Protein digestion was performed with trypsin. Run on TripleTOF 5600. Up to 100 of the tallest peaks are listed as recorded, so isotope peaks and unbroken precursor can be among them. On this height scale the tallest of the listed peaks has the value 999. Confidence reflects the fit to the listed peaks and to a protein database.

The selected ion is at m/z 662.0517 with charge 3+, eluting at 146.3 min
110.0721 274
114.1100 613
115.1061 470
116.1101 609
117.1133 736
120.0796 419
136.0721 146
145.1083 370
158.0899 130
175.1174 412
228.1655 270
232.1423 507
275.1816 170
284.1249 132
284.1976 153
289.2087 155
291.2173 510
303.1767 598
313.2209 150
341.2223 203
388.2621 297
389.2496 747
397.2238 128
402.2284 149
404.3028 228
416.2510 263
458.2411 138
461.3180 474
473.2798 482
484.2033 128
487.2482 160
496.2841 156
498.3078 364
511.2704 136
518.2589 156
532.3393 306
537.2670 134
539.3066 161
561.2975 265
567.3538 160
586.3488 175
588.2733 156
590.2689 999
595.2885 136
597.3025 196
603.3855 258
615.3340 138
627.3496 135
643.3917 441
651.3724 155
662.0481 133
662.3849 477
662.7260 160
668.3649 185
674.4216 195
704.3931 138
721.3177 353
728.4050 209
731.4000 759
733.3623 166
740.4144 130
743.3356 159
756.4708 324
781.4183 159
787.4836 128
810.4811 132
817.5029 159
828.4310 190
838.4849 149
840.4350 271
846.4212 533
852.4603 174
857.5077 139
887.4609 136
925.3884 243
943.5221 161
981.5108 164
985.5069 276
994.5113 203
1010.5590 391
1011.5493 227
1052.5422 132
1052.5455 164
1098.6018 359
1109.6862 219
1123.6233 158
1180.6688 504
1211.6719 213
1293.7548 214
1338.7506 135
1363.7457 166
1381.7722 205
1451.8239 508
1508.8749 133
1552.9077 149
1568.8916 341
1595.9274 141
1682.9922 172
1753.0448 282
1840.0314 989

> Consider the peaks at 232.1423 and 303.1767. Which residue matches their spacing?
Between the peaks lies a gap of 71.0344, matching alanine (A), for which the residue mass is 71.0371.

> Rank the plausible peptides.
[+144.1021]-SAIGLGLLLRDGIGDTIR
Confidence: 0.99

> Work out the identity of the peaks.
y1 at 175.12 | y3 at 389.25 | y5 at 561.30 | y7 at 731.40 | y8 at 846.42 | y15 at 1568.89 | y17 at 1753.04 | b1 at 232.14 | b2 at 303.18 | b4 at 473.28 | b6 at 643.39 | b7 at 756.47 | b15 at 1595.93 | y1-NH3 at 158.09 | y4-NH3 at 487.25 | y8-H2O at 828.43 | y9-NH3 at 985.51 | y10-NH3 at 1098.60 | y11-NH3 at 1211.67 | y13-NH3 at 1381.77 | b12-NH3 at 1293.75 | a2 at 275.18 | a3 at 388.26 | IGL internal at 284.20 | intact tag at 145.11 | tag reporter at 114.11 | tag reporter at 115.11 | tag reporter at 116.11 | tag reporter at 117.11

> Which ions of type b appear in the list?
b1, b2, b4, b6, b7 and b15.

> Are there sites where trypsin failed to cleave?
Cleavage was missed after R10, for a total of 1.